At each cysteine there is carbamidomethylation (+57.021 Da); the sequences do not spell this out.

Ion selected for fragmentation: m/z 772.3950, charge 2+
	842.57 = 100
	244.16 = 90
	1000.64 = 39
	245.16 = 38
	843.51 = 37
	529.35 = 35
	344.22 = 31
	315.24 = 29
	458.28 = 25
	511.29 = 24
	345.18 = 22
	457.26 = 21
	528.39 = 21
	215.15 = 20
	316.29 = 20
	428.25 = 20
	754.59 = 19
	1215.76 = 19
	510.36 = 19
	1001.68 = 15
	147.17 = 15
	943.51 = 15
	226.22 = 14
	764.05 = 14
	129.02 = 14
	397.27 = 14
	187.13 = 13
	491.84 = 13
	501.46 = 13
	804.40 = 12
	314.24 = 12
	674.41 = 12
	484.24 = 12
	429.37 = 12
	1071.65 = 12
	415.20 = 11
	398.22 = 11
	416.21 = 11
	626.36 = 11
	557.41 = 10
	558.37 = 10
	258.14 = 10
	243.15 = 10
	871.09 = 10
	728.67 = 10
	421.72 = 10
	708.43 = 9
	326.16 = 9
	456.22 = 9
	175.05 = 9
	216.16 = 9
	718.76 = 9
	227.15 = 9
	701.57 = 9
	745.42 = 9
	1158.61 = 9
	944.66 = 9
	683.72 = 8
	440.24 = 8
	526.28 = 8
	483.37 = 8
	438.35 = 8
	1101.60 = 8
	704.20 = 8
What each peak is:
175.05  y1+
258.14  b3+
428.25  y5-NH3+
526.28  b7-H2O+
528.39  y6-H2O+
529.35  y6-NH3+
674.41  y8+
745.42  y9+
842.57  y10+
843.51  y10+ isotope
943.51  y11+
944.66  y11+ isotope
1000.64  y12+
1001.68  y12+ isotope
1071.65  y13+
1158.61  y14+
1215.76  y15+
Best hit: SLGAGSAGTPAGATGAAAR
Confidence in the match: secure, 99%
Alternative assignments: none in contention
Mods: none
Molecular formula: C62H106N22O24
Theoretical neutral mass: 1542.7750 Da
Mass error: +0.3 ppm
Share of listed intensity explained: 34%
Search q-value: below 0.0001
Protein: Zinc finger, C3HC4 type (RING finger) domain-containing protein (TGME49_223880, S8F0B3)
Taxon: Toxoplasma gondii
Order not fixed by the main ion series: S1-G3, G12-A18

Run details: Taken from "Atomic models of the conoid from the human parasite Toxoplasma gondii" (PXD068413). In terms of species, the sample is from Toxoplasma gondii. The protease here was trypsin. The instrument was Orbitrap Eclipse. MS2 resolution: low (0.5 m/z tolerance).